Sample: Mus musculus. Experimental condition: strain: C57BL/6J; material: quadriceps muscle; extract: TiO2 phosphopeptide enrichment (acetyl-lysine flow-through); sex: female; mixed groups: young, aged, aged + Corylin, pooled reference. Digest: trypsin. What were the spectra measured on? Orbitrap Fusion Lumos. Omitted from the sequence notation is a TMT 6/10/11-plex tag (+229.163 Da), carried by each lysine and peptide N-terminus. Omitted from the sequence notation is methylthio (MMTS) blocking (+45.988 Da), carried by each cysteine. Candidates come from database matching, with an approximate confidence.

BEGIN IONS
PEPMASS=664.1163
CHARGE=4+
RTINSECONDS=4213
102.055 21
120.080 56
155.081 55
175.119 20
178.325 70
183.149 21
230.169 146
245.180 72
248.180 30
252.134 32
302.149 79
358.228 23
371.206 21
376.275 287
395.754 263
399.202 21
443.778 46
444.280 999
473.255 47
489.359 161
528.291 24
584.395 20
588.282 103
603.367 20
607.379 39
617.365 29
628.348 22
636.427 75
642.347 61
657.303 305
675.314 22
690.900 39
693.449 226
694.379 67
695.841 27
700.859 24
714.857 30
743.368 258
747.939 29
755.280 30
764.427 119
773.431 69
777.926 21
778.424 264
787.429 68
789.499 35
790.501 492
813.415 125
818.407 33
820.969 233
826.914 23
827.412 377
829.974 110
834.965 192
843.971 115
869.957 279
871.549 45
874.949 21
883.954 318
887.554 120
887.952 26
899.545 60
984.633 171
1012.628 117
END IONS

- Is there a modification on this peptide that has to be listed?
  Yes. To report: phosphorylation on S4.

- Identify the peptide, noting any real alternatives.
  - QDDS(+79.97)PPRPIIGPALPPGFIK [99%]

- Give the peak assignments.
  376.275 y1; 489.359 y2; 245.180 y2++; 636.427 y3; 693.449 y4; 790.501 y5; 395.754 y5++; 887.554 y6; 444.280 y6++; 358.228 b1; 473.255 b2; 588.282 b3; 755.280 b4; 714.857 b10++; 743.368 b11++; 827.412 b13++; 883.954 b14++; 657.303 b4-H3PO4; 694.379 b11-H3PO4++; 778.424 b13-H3PO4++; 818.407 b13-H2O++; 834.965 b14-H3PO4++; 874.949 b14-H2O++; 155.081 internal GP; 252.134 internal PPG; 302.149 internal PGF; 399.202 internal PPGF; 120.080 imm F; 230.169 cleaved tag

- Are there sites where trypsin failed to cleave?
  No site was missed.

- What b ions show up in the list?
  b1, b2, b3, b4, b10, b11, b13 and b14.